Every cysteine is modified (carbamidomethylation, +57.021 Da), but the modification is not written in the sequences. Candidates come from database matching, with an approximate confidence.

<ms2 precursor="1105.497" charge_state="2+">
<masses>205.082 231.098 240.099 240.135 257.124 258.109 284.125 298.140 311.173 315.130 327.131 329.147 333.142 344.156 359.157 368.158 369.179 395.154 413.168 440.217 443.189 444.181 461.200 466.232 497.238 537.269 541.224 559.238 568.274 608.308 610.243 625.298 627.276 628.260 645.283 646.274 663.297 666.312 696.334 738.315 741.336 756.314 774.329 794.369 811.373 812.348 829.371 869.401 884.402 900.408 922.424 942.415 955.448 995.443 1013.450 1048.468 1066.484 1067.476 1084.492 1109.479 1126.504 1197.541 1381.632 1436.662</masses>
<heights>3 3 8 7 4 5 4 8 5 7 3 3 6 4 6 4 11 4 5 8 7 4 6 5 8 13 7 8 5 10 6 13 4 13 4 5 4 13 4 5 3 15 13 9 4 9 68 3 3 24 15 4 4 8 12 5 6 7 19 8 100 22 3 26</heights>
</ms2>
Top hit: EATEQSQPAAAPEAPAAEQQGE
Posterior probability: 99%
PTMs: none; Chemical formula: C90H140N26O39; Calculated mass: 2208.9771 Da; Bonds covered: 11 of 21; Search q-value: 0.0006; Protein match: Polyribonucleotide nucleotidyltransferase (pnp, A0ABD0BLY5); Position in protein: 691-712; Protein's organism: Enterobacter cloacae; Neutral mass: 2208.979 Da
Peak assignments:
205.08: y2
333.14: y3
461.20: y4
829.37: y8
900.41: y9
1126.50: y11
1197.54: y12
1436.66: y15
559.24: b5
646.27: b6
774.33: b7
942.42: b9
1013.45: b10
1084.49: b11
1381.63: b14
315.13: y3-H2O
443.19: y4-H2O
812.35: y8-NH3
1109.48: y11-NH3
284.13: b3-H2O
413.17: b4-H2O
541.22: b5-H2O
628.26: b6-H2O
756.31: b7-H2O
995.44: b10-H2O
1066.48: b11-H2O
1067.48: b11-NH3
231.10: internal TE
240.10: internal EQ-H2O
240.14: internal PAA
257.12: internal QQ
258.11: internal EQ
298.14: internal APE
311.17: internal PAAA
329.15: internal AEQ
344.16: internal QSQ
359.16: internal TEQ
369.18: internal AAPE
466.23: internal PEAPA
497.24: internal PAAEQ
537.27: internal PAAAPE
625.30: internal PAAEQQ

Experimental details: The material is from Enterobacter cloacae. Experimental condition: strain: ATCC 23355; material: cell lysate; extract: streptavidin enrichment of click-labelled proteins. The proteins were cleaved with trypsin. The instrument in this experiment was Q Exactive Plus. The software merged each recognised isotope cluster into one peak at charge 1.